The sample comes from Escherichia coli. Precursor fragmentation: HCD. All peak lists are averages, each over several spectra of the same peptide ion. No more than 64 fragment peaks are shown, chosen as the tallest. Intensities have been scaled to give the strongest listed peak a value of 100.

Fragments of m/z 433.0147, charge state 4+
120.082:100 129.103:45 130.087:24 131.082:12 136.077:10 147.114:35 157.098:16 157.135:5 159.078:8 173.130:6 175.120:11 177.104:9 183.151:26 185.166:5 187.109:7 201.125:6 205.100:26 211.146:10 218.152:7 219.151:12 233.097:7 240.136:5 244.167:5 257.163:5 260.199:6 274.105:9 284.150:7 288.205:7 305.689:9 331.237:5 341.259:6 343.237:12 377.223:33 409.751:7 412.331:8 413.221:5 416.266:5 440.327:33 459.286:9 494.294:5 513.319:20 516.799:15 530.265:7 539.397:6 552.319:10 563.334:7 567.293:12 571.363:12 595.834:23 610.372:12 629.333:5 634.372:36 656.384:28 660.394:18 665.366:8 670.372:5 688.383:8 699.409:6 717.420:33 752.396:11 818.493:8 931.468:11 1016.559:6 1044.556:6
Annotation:
147.11,y1
260.20,y2
331.24,y3
219.15,y6(3+)
818.49,y7
409.75,y7(2+)
459.29,y8(2+)
516.80,y9(2+)
552.32,y10(2+)
595.83,y11(2+)
341.26,b3
440.33,b4
539.40,b5
129.10,y1-H2O
130.09,y1-NH3
211.15,b2-NH3
412.33,a4
240.14,internal PAA
274.11,internal SAD
136.08,Imm-Y
Candidate: KVLVVSADVYRPAAIK (0.99)
Formula: C80H137N21O21
Calculated mass: 1728.0298 Da
Bond coverage: 11 of 15
Species: Escherichia coli
Residues the ladder does not order: K1-L3, R11-A13